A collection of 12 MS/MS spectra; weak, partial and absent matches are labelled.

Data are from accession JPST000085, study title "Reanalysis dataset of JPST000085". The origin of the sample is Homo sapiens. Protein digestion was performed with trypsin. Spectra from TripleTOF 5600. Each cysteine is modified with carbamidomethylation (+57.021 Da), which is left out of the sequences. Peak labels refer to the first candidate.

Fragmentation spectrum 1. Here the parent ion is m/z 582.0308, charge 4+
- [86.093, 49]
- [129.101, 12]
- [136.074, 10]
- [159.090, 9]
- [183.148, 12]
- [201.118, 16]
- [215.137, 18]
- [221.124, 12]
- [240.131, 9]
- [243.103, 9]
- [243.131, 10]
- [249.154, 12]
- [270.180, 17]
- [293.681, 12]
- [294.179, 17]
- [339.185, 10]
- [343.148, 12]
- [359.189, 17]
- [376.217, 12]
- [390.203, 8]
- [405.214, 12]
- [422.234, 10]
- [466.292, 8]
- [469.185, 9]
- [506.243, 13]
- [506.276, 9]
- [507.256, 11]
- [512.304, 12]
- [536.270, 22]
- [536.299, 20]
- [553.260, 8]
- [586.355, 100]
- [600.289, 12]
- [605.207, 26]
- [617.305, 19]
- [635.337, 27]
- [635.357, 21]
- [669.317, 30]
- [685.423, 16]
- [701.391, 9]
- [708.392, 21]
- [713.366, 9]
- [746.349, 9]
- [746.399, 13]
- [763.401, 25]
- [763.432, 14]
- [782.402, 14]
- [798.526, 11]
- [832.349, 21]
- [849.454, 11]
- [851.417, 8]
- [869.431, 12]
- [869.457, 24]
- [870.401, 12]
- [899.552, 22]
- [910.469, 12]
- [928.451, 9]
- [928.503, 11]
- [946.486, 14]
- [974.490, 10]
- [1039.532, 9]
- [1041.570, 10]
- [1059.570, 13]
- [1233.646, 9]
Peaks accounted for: 136.074 immonium Y, 669.317 y5, 782.402 y6, 851.417 y7-H2O, 869.431 y7, 1039.532 y9
Rank 1: ANPDPNTCLGVFGLSLYTTER (0.90)
Precursor mass error: -7.1 ppm | Source protein: Transformer-2 protein homolog alpha (TRA2A, Q13595) | Order not shown by the fragments: A1-F12, G13-L14, Y17-R21

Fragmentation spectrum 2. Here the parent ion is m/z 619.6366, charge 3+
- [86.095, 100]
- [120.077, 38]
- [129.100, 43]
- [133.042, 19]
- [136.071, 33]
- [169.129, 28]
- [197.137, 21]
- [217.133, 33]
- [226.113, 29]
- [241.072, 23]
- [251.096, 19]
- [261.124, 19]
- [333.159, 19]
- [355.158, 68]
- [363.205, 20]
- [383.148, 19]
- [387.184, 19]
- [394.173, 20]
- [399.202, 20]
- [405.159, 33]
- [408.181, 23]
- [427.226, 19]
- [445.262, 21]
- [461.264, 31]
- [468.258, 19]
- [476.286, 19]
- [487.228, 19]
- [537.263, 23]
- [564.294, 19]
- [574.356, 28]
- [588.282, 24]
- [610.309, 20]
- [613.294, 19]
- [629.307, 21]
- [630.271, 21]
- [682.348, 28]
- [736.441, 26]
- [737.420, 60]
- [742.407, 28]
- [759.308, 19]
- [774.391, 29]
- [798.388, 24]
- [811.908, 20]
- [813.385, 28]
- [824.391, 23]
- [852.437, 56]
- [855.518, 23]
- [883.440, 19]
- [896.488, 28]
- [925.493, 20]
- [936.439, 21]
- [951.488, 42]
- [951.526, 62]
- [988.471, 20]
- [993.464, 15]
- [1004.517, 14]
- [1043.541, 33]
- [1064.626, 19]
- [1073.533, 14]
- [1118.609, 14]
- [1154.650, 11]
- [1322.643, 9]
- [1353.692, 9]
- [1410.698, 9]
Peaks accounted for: 86.095 immonium L/I, 333.159 b3, 363.205 y3, 476.286 y4, 487.228 b5, 736.441 y6, 896.488 y7, 1043.541 y8, 1353.692 y11-NH3, 1410.698 y12-NH3
Rank 1: FNAPGAQQFCFLLSTR (0.90)
Precursor mass error: -8.6 ppm | Order not shown by the fragments: F1-A3, P4-G5, A6-Q8, F11-L12, S14-R16

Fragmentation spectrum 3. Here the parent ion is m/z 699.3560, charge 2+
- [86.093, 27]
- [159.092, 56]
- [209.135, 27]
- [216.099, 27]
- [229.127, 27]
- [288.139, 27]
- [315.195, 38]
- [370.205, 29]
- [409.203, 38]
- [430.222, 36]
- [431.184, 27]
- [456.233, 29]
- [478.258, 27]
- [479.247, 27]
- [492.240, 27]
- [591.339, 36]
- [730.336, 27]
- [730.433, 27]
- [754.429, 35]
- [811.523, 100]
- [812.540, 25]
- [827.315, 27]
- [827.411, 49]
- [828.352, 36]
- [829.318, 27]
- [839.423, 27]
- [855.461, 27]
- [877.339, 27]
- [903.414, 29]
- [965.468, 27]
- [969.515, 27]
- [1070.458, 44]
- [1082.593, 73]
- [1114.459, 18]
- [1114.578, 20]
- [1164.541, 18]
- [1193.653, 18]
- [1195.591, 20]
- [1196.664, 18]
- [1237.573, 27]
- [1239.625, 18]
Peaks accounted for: 159.092 immonium W, 288.139 a2, 478.258 y4, 591.339 y5, 855.461 y7, 903.414 b7-NH3, 969.515 y8, 1082.593 y9
Rank 1: WELNTYLYAPK (0.99)
Precursor mass error: -3.8 ppm | Source protein: Protein O-GlcNAcase (OGA, O60502) | Order not shown by the fragments: W1-E2, T5-Y6, Y8-K11

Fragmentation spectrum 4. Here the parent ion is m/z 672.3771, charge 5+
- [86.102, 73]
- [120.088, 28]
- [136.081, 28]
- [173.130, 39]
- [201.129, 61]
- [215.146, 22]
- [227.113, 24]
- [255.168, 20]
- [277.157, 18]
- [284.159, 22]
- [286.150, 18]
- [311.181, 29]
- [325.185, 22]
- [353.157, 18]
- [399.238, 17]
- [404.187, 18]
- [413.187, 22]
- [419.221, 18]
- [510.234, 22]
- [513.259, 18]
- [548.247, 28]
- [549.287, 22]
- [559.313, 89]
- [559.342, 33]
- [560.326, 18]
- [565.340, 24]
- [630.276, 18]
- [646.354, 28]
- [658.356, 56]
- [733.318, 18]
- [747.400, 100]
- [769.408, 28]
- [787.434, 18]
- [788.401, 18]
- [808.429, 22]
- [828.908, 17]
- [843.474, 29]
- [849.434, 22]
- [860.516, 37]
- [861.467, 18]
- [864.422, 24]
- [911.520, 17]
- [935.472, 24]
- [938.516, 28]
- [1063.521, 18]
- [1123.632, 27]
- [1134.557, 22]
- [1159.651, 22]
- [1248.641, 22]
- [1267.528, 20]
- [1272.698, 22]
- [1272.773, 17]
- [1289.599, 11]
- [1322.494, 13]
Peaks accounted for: 173.130 a2, 284.159 PSV internal, 353.157 AGSH internal, 559.313 y5, 646.354 y6, 747.400 y7, 808.429 b9-NH3, 938.516 b10, 1159.651 y11, 1272.698 y12
Rank 1: SLGALTGPQLLSLAQSPAGSHVLDAILTSPSVTR (0.60)

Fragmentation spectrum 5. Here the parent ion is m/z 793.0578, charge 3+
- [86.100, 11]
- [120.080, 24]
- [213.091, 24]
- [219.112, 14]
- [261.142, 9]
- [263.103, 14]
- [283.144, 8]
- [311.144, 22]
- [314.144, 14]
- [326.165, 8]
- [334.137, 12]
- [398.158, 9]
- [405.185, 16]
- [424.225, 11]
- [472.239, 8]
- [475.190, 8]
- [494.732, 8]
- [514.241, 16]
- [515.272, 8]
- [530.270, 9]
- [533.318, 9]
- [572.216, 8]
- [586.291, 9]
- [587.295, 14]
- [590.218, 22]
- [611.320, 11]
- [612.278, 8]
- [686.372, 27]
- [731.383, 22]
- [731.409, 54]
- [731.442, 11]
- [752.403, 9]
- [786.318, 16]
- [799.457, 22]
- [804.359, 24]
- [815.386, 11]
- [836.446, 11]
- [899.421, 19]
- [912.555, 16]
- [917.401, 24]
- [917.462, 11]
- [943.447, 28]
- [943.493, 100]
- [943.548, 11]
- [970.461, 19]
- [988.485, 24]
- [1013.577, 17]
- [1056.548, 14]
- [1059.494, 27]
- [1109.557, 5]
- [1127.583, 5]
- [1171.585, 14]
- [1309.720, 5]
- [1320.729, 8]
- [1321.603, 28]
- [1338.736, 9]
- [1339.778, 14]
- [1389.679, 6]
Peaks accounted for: 120.080 immonium F, 334.137 AFD internal, 472.239 y9++, 515.272 y5-H2O, 586.291 y11++, 731.383 y7, 786.318 b7-H2O, 899.421 b8-H2O, 970.461 b9-H2O, 1056.548 y10, 1059.494 b10, 1171.585 y11, 1321.603 b12, 1389.679 y13
Rank 1: TPDFDDLLAAFDIPDPTSLDAK (0.90)
Precursor mass error: +6.0 ppm | Source protein: Zinc finger protein 592 (ZNF592, Q92610) | Order not shown by the fragments: T1-A9, P14-D15, P16-K22

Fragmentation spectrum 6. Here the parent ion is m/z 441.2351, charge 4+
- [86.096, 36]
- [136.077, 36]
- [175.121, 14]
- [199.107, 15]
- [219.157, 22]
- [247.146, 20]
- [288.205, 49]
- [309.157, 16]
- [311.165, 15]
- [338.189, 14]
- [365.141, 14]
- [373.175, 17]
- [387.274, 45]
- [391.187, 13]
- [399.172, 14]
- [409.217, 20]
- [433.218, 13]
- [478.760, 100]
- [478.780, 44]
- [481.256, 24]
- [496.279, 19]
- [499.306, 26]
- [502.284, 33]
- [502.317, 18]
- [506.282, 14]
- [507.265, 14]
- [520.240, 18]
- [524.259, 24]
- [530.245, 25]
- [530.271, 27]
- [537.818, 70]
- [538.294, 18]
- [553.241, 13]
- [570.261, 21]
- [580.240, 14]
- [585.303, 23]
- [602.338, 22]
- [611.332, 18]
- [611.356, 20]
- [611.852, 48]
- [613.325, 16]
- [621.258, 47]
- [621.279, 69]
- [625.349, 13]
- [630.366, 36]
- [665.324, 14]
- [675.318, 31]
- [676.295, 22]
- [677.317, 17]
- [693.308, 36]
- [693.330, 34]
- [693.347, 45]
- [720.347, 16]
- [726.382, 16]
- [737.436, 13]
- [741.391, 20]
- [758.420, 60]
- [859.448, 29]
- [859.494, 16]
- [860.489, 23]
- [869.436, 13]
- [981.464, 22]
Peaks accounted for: 86.096 immonium L/I, 136.077 immonium Y, 175.121 y1, 288.205 y2, 387.274 y3, 478.760 y8++, 530.271 b5, 613.325 y5-NH3, 630.366 y5, 675.318 b6-H2O, 676.295 b6-NH3, 693.330 b6, 741.391 y6-NH3, 758.420 y6, 859.448 y7
Rank 1: ISQSNYIPTQQDVLR (0.99)
Precursor mass error: +3.2 ppm | Source protein: Guanine nucleotide-binding protein G(i) subunit alpha-3 (GNAI3, P08754) | Order not shown by the fragments: I1-N5, Q11-D12

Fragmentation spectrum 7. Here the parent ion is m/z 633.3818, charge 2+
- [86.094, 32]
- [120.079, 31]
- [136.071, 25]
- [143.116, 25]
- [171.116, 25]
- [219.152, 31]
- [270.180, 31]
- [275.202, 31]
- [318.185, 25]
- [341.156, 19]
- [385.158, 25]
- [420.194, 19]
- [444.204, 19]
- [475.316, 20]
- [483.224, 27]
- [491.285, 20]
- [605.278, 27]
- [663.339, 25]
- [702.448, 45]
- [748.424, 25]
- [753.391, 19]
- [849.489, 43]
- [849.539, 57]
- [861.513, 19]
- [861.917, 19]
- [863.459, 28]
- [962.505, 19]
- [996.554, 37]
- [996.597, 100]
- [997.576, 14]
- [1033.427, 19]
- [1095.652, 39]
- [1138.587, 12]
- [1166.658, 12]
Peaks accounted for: 86.094 immonium L/I, 120.079 immonium F, 143.116 a2, 171.116 b2, 270.180 b3, 475.316 y4, 702.448 y7, 996.597 y9, 1095.652 y10
Rank 1: VAVFFGGLSIKK (0.90)
Precursor mass error: -4.2 ppm | Source protein: Spliceosome RNA helicase DDX39B (DDX39B, Q13838) | Order not shown by the fragments: V1-A2, G6-L8, S9-K12

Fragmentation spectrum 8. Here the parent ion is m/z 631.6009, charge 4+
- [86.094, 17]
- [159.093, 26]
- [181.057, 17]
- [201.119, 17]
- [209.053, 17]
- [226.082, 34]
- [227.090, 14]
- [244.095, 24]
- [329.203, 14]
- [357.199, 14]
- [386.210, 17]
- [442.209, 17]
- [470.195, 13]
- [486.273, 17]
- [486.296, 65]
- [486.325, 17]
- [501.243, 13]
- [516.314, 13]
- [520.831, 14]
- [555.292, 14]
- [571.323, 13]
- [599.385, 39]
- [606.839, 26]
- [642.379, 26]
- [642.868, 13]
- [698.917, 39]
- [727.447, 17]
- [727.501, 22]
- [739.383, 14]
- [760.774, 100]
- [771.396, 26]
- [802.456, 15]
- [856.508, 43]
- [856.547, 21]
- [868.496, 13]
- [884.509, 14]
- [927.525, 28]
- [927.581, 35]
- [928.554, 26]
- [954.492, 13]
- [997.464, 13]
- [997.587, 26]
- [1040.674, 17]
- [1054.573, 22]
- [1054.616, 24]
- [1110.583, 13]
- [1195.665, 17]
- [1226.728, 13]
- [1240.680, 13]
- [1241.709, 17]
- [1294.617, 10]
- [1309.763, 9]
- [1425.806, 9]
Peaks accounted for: 86.094 immonium L/I, 159.093 immonium W, 226.082 b2-H2O, 244.095 b2, 470.195 b4-H2O, 486.296 y4, 520.831 y9++, 555.292 b9-H2O++, 599.385 y5, 642.379 y11++, 698.917 y12++, 739.383 b6-H2O, 760.774 y19+++, 954.492 b16-NH3++, 997.464 b8-NH3, 1226.728 y10, 1240.680 b10
Rank 1: ENPFLRQELLGWLAEKLPTLR (0.90)
Precursor mass error: -10.5 ppm | Source protein: Cytoskeleton-associated protein 5 (CKAP5, Q14008) | Order not shown by the fragments: E1-N2, P3-L9, L13-K16, P18-R21

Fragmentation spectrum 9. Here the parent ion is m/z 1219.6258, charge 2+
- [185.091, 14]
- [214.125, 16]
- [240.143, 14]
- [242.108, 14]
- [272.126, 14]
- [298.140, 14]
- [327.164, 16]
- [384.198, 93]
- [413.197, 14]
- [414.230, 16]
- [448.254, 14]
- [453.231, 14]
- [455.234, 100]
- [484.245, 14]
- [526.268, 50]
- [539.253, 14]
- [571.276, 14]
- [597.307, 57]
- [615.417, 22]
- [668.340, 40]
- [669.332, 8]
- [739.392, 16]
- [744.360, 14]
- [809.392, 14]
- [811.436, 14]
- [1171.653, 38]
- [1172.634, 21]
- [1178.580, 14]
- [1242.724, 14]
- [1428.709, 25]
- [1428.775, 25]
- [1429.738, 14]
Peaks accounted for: 185.091 b2, 272.126 AAE internal, 327.164 b4, 384.198 b5, 455.234 b6, 526.268 b7, 597.307 b8, 615.417 y5, 668.340 b9, 739.392 b10, 1171.653 y11, 1178.580 b15-H2O, 1428.775 y14
Rank 1: (+42.01)-AAAAGAAAAAAAEGEAPAEMGALLLEK (0.90)
Precursor mass error: +8.7 ppm | Source protein: Histone-lysine N-methyltransferase EHMT2 (EHMT2, Q96KQ7) | Order not shown by the fragments: A1-A2, A11-E13, G14-A16, P17-A22, L23-K27

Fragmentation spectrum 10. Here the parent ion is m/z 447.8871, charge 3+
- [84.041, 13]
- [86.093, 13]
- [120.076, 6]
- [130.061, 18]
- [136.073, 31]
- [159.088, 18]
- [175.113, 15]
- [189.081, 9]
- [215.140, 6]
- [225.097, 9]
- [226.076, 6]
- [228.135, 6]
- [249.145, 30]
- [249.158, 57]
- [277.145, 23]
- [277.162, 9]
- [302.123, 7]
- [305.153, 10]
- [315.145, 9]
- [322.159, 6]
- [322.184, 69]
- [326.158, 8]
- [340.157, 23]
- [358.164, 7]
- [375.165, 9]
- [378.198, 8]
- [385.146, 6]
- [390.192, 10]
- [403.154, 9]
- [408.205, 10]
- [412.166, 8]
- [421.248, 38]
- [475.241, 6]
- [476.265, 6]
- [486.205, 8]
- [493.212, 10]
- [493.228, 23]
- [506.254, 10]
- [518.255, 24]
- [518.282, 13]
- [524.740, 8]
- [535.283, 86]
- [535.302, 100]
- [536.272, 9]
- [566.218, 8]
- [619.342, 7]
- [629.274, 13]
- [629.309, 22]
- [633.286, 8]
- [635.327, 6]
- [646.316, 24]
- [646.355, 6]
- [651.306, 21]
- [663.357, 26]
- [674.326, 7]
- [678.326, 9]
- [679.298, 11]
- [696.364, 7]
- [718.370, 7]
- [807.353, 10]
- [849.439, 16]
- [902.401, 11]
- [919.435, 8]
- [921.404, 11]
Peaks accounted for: 86.093 immonium L/I, 136.073 immonium Y, 159.088 immonium W, 249.158 a2, 305.153 y2-NH3, 315.145 WQ internal, 322.159 y7+++, 322.184 y2, 378.198 b3, 421.248 y3, 493.228 b4, 518.282 y4-NH3, 524.740 y8-NH3++, 535.302 y4, 646.316 y5-NH3, 651.306 a5, 663.357 y5, 679.298 b5, 807.353 b6, 849.439 y6, 921.404 b7
Rank 1: YITDWQNVFR (0.99)
Precursor mass error: -8.8 ppm | Source protein: Programmed cell death protein 6 (PDCD6, O75340) | Order not shown by the fragments: Y1-T3, F9-R10

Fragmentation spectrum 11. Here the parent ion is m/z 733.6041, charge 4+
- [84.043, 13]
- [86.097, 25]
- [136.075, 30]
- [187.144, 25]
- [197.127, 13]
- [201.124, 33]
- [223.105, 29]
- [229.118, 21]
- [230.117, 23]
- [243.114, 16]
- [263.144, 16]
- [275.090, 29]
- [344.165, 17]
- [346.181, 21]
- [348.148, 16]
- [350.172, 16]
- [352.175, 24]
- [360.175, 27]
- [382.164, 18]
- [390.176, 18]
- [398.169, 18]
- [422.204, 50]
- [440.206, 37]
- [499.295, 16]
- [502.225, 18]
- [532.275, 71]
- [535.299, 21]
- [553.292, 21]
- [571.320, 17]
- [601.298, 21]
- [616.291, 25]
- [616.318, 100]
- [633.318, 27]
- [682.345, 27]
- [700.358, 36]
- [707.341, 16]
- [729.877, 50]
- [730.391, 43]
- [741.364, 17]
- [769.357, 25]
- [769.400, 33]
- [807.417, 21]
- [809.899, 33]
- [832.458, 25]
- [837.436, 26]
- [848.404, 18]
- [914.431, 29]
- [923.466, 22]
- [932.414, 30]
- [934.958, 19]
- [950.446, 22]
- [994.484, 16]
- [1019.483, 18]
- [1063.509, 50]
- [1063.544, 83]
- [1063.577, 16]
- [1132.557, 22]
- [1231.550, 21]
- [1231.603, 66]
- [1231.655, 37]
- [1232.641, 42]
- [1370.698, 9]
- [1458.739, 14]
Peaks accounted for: 86.097 immonium L/I, 136.075 immonium Y, 201.124 a2, 229.118 b2, 440.206 b5-H2O, 499.295 y4, 532.275 y9++, 553.292 b6-H2O, 571.320 b6, 616.318 y11++, 682.345 b7-H2O, 700.358 b7, 729.877 y14++, 769.357 b8-H2O, 809.899 y15++, 837.436 y7, 950.446 b9, 1063.544 b10, 1132.557 b11-H2O, 1231.603 y11, 1458.739 y14
Rank 1: EVGATIESYISYCGGLPAPEHSNNPLR (0.90)
Precursor mass error: +0.1 ppm | Source protein: Alpha-aminoadipic semialdehyde synthase, mitochondrial (AASS, Q9UDR5) | Order not shown by the fragments: E1-V2, G3-I6, S8-Y9, S11-Y12, G14-L16, P17-A18, P19-E20, H21-N23, N24-R27

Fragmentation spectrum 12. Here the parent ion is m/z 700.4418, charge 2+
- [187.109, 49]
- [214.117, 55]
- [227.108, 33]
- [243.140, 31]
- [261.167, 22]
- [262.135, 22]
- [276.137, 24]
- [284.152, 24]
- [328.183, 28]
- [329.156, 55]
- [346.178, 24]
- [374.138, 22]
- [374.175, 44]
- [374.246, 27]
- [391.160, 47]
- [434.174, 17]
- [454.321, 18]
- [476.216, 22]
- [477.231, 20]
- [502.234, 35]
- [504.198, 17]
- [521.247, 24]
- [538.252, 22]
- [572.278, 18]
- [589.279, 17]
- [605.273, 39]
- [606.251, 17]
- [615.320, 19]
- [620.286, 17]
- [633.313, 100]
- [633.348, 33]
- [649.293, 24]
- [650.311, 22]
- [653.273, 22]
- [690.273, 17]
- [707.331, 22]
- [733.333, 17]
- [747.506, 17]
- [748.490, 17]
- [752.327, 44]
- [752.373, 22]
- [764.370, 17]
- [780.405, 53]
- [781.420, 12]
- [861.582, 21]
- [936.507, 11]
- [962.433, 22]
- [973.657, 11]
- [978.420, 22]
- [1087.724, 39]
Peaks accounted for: 214.117 b2, 374.246 y3, 973.657 y8
Rank 1: VNVNLLIFLLNK (0.90)
Precursor mass error: +6.5 ppm | Order not shown by the fragments: V1-N2, V3-N4, L5-L9, L10-K12